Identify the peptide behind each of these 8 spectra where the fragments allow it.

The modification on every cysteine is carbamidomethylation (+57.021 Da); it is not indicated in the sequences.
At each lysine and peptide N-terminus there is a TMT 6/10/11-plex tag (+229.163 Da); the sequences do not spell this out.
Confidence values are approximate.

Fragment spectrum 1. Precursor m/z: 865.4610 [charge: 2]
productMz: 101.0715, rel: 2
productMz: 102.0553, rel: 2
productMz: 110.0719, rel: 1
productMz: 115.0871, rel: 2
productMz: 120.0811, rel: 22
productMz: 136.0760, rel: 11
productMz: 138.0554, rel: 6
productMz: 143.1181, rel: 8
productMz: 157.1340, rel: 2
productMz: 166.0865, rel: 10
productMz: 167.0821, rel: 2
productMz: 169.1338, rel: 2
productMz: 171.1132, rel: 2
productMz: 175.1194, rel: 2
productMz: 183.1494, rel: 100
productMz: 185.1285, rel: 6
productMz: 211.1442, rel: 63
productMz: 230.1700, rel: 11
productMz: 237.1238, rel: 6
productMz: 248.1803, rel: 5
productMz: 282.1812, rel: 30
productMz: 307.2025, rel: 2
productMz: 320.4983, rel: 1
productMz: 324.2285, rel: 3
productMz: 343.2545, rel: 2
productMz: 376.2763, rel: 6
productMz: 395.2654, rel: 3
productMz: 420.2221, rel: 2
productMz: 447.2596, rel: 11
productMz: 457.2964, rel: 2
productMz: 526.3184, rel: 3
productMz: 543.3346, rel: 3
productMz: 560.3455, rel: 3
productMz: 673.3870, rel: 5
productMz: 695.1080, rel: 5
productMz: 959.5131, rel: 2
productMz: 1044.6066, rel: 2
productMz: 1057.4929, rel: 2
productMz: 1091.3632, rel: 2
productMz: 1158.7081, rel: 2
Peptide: LNS(ph)FTQGILPIAF
Match confidence: 80%
Alternative assignments: LNSFT(ph)QGILPIAF, 20%
The peaks do not settle the modification site.
Fragment ions, taking the likeliest candidate:
productMz: 101.0715, rel: 2, id: imm. Q
productMz: 102.0553, rel: 2, id: ?
productMz: 110.0719, rel: 1, id: ?
productMz: 115.0871, rel: 2, id: ?
productMz: 120.0811, rel: 22, id: imm. F
productMz: 136.0760, rel: 11, id: ?
productMz: 138.0554, rel: 6, id: ?
productMz: 143.1181, rel: 8, id: ?
productMz: 157.1340, rel: 2, id: ?
productMz: 166.0865, rel: 10, id: y1
productMz: 167.0821, rel: 2, id: ?
productMz: 169.1338, rel: 2, id: ?
productMz: 171.1132, rel: 2, id: ?
productMz: 175.1194, rel: 2, id: ?
productMz: 183.1494, rel: 100, id: ?
productMz: 185.1285, rel: 6, id: ?
productMz: 211.1442, rel: 63, id: ?
productMz: 230.1700, rel: 11, id: whole tag
productMz: 237.1238, rel: 6, id: y2
productMz: 248.1803, rel: 5, id: ?
productMz: 282.1812, rel: 30, id: ?
productMz: 307.2025, rel: 2, id: ?
productMz: 320.4983, rel: 1, id: ?
productMz: 324.2285, rel: 3, id: ?
productMz: 343.2545, rel: 2, id: b1
productMz: 376.2763, rel: 6, id: ?
productMz: 395.2654, rel: 3, id: ?
productMz: 420.2221, rel: 2, id: ?
productMz: 447.2596, rel: 11, id: y4
productMz: 457.2964, rel: 2, id: b2
productMz: 526.3184, rel: 3, id: b3-H3PO4
productMz: 543.3346, rel: 3, id: ?
productMz: 560.3455, rel: 3, id: y5
productMz: 673.3870, rel: 5, id: b4-H3PO4
productMz: 695.1080, rel: 5, id: ?
productMz: 959.5131, rel: 2, id: b7-H3PO4
productMz: 1044.6066, rel: 2, id: ?
productMz: 1057.4929, rel: 2, id: b7
productMz: 1091.3632, rel: 2, id: ?
productMz: 1158.7081, rel: 2, id: ?

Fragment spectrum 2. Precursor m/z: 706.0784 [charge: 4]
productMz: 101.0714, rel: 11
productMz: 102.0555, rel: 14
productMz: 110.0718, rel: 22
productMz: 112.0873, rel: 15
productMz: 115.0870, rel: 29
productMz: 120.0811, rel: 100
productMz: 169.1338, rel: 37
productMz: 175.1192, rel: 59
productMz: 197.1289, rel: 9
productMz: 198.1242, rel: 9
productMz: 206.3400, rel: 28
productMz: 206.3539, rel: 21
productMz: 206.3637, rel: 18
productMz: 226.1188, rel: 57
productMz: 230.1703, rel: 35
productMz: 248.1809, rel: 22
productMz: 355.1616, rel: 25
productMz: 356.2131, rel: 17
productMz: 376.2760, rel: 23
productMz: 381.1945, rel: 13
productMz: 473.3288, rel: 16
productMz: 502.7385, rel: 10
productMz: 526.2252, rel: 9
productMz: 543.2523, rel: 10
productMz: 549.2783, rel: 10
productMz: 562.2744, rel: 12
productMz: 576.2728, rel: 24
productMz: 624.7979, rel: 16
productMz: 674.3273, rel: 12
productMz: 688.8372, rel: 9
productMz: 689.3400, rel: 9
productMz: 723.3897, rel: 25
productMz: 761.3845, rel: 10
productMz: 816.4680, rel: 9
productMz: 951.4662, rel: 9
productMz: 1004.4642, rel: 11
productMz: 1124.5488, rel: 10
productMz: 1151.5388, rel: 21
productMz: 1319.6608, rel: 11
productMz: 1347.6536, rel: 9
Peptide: unknown

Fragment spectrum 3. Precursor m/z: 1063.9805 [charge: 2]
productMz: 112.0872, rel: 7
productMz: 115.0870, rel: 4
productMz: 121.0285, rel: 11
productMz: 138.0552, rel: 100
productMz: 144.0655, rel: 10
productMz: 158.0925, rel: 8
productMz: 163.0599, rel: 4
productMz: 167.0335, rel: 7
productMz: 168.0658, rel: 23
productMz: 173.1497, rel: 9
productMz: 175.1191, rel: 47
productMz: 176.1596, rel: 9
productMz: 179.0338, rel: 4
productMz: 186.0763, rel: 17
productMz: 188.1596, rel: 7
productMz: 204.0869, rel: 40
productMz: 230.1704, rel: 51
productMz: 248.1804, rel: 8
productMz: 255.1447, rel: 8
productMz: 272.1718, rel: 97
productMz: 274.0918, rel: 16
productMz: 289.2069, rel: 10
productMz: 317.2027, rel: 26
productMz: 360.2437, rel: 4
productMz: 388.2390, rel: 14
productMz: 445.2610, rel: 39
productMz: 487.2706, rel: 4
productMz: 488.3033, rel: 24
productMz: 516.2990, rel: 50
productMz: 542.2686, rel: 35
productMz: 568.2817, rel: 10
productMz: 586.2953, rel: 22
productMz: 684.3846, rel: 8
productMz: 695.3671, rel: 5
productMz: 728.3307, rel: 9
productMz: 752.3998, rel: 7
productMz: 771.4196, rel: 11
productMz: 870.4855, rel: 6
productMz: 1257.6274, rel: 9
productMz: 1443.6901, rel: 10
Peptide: SAGAPASVSGQDADGSTS(ph)PR
Match confidence: 80%
Alternative assignments: SAGAPASVSGQDADGS(ph)TSPR, 15%; SAGAPASVSGQDADGST(ph)SPR, 5%
The peaks do not settle the modification site.
Fragment ions, taking the likeliest candidate:
productMz: 112.0872, rel: 7, id: imm. R-NH3
productMz: 115.0870, rel: 4, id: ?
productMz: 121.0285, rel: 11, id: ?
productMz: 138.0552, rel: 100, id: ?
productMz: 144.0655, rel: 10, id: ?
productMz: 158.0925, rel: 8, id: y1-NH3
productMz: 163.0599, rel: 4, id: ?
productMz: 167.0335, rel: 7, id: ?
productMz: 168.0658, rel: 23, id: ?
productMz: 173.1497, rel: 9, id: ?
productMz: 175.1191, rel: 47, id: y1
productMz: 176.1596, rel: 9, id: ?
productMz: 179.0338, rel: 4, id: ?
productMz: 186.0763, rel: 17, id: ?
productMz: 188.1596, rel: 7, id: ?
productMz: 204.0869, rel: 40, id: ?
productMz: 230.1704, rel: 51, id: whole tag
productMz: 248.1804, rel: 8, id: ?
productMz: 255.1447, rel: 8, id: y2-NH3
productMz: 272.1718, rel: 97, id: y2
productMz: 274.0918, rel: 16, id: ?
productMz: 289.2069, rel: 10, id: a1
productMz: 317.2027, rel: 26, id: b1
productMz: 360.2437, rel: 4, id: a2
productMz: 388.2390, rel: 14, id: b2
productMz: 445.2610, rel: 39, id: b3
productMz: 487.2706, rel: 4, id: ?
productMz: 488.3033, rel: 24, id: a4
productMz: 516.2990, rel: 50, id: b4
productMz: 542.2686, rel: 35, id: ?
productMz: 568.2817, rel: 10, id: ?
productMz: 586.2953, rel: 22, id: y6-H3PO4
productMz: 684.3846, rel: 8, id: b6
productMz: 695.3671, rel: 5, id: ?
productMz: 728.3307, rel: 9, id: ?
productMz: 752.3998, rel: 7, id: ?
productMz: 771.4196, rel: 11, id: b7
productMz: 870.4855, rel: 6, id: b8
productMz: 1257.6274, rel: 9, id: b12
productMz: 1443.6901, rel: 10, id: b14

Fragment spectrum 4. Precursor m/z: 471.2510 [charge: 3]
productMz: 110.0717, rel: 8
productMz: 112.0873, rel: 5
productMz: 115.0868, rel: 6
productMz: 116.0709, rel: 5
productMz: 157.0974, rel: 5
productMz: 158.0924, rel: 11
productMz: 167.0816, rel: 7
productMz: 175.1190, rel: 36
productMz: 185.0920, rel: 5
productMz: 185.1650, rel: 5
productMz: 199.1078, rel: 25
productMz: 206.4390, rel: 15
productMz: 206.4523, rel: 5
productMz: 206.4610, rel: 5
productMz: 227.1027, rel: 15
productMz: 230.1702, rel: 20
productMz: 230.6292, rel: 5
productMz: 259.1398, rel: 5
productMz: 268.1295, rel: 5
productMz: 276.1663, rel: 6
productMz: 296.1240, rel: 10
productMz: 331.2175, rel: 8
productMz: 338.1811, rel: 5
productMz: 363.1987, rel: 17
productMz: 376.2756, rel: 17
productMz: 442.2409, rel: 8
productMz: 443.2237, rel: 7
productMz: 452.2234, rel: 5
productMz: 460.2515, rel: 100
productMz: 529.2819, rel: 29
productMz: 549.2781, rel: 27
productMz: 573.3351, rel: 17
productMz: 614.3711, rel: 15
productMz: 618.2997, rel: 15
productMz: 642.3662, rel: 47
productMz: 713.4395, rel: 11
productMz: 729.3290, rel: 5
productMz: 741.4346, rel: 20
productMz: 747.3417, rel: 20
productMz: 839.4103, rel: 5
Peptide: TES(ph)LVIPSTR
Match confidence: 98%
Fragment ions:
productMz: 110.0717, rel: 8, id: ?
productMz: 112.0873, rel: 5, id: imm. R-NH3
productMz: 115.0868, rel: 6, id: ?
productMz: 116.0709, rel: 5, id: ?
productMz: 157.0974, rel: 5, id: PS-CO internal
productMz: 158.0924, rel: 11, id: y1-NH3
productMz: 167.0816, rel: 7, id: PS-H2O internal
productMz: 175.1190, rel: 36, id: y1
productMz: 185.0920, rel: 5, id: PS internal
productMz: 185.1650, rel: 5, id: ?
productMz: 199.1078, rel: 25, id: ?
productMz: 206.4390, rel: 15, id: ?
productMz: 206.4523, rel: 5, id: ?
productMz: 206.4610, rel: 5, id: ?
productMz: 227.1027, rel: 15, id: ?
productMz: 230.1702, rel: 20, id: whole tag
productMz: 230.6292, rel: 5, id: y4++
productMz: 259.1398, rel: 5, id: y2-NH3
productMz: 268.1295, rel: 5, id: ?
productMz: 276.1663, rel: 6, id: y2
productMz: 296.1240, rel: 10, id: ?
productMz: 331.2175, rel: 8, id: b1
productMz: 338.1811, rel: 5, id: ?
productMz: 363.1987, rel: 17, id: y3
productMz: 376.2756, rel: 17, id: ?
productMz: 442.2409, rel: 8, id: y4-H2O
productMz: 443.2237, rel: 7, id: y4-NH3
productMz: 452.2234, rel: 5, id: ?
productMz: 460.2515, rel: 100, id: ?
productMz: 529.2819, rel: 29, id: b3-H3PO4
productMz: 549.2781, rel: 27, id: ?
productMz: 573.3351, rel: 17, id: y5
productMz: 614.3711, rel: 15, id: ?
productMz: 618.2997, rel: 15, id: ?
productMz: 642.3662, rel: 47, id: b4-H3PO4
productMz: 713.4395, rel: 11, id: ?
productMz: 729.3290, rel: 5, id: ?
productMz: 741.4346, rel: 20, id: b5-H3PO4
productMz: 747.3417, rel: 20, id: ?
productMz: 839.4103, rel: 5, id: b5

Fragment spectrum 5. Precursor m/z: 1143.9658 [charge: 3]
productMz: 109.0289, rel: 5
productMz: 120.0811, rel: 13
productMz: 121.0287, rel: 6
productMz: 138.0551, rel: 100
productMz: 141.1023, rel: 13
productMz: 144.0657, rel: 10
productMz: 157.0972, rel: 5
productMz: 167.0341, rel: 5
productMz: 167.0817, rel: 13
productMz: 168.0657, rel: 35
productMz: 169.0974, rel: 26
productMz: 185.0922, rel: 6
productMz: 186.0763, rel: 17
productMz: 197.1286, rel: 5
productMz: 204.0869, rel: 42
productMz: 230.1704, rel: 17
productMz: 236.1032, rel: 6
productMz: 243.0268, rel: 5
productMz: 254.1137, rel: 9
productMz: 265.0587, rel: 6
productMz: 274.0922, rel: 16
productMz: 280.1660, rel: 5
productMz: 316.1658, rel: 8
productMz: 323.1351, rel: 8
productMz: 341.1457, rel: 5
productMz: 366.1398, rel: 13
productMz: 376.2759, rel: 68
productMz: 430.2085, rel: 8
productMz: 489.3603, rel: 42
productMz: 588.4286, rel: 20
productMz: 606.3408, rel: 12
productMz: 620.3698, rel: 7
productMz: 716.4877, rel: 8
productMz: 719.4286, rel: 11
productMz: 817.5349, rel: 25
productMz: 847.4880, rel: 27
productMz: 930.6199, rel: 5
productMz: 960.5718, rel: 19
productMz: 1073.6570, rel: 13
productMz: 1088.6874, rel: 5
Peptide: none found

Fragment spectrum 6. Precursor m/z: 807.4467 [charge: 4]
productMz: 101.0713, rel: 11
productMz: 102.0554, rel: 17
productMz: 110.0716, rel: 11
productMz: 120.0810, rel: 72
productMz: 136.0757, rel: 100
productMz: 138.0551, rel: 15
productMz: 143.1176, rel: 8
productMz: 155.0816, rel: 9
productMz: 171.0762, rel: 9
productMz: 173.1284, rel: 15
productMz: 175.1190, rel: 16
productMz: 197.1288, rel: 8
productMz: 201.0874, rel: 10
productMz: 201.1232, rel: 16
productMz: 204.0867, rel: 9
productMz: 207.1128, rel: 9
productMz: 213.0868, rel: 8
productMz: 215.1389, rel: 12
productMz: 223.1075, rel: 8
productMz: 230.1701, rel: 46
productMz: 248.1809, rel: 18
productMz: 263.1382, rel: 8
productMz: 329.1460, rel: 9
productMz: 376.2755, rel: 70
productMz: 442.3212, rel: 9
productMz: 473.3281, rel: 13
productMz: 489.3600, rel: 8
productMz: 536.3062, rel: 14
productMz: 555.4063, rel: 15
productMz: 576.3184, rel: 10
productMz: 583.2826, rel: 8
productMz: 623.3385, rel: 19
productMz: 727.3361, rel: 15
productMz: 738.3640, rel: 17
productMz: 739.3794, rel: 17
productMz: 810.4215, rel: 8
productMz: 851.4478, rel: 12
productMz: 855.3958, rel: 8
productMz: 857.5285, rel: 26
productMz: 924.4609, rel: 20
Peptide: unidentified

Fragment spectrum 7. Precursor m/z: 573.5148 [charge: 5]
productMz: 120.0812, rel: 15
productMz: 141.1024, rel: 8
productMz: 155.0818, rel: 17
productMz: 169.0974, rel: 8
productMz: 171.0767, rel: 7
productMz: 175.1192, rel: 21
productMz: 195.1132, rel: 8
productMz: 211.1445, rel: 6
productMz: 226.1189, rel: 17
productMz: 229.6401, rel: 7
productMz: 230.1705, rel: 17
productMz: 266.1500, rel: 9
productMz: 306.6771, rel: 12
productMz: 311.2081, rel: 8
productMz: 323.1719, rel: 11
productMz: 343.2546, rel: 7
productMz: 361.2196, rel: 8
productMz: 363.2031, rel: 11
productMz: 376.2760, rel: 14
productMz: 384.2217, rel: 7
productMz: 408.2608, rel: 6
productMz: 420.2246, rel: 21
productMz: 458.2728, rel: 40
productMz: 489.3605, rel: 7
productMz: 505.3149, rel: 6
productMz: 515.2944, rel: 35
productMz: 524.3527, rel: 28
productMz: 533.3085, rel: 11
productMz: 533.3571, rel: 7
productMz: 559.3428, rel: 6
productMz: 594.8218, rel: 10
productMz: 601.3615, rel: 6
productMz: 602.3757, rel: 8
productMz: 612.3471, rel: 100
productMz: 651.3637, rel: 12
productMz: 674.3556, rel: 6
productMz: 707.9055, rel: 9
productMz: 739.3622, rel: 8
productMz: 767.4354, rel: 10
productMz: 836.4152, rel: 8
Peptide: none found

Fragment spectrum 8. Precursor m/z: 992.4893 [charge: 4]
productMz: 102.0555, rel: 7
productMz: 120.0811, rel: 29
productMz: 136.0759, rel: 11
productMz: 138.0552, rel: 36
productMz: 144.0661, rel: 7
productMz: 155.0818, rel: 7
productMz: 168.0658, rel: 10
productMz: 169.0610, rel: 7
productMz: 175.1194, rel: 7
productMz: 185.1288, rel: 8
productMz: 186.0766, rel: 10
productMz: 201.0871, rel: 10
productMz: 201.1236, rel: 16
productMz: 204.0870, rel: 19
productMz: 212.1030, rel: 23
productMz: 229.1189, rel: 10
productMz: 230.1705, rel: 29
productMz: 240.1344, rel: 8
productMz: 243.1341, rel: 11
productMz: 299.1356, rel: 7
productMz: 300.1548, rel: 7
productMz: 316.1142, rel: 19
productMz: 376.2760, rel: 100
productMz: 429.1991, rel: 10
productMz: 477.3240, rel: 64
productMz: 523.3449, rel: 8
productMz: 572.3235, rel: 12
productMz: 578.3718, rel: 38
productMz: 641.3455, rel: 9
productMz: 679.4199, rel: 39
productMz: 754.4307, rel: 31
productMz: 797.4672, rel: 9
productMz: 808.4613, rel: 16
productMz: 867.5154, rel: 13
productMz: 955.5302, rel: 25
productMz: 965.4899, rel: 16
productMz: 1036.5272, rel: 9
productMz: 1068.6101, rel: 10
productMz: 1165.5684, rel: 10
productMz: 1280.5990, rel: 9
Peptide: unknown

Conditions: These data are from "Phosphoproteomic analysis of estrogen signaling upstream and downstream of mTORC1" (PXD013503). The biological material was derived from Homo sapiens. The study examines how estrogen signaling in breast cancer cells acts upstream and downstream of mTORC1 by comparing phosphoproteomes of cells treated with estrogen alone or with estrogen plus the mTOR inhibitor rapamycin. The samples were TMT-labelled and pooled, and each run holds all conditions mixed. The experiment used Q Exactive as its mass spectrometer.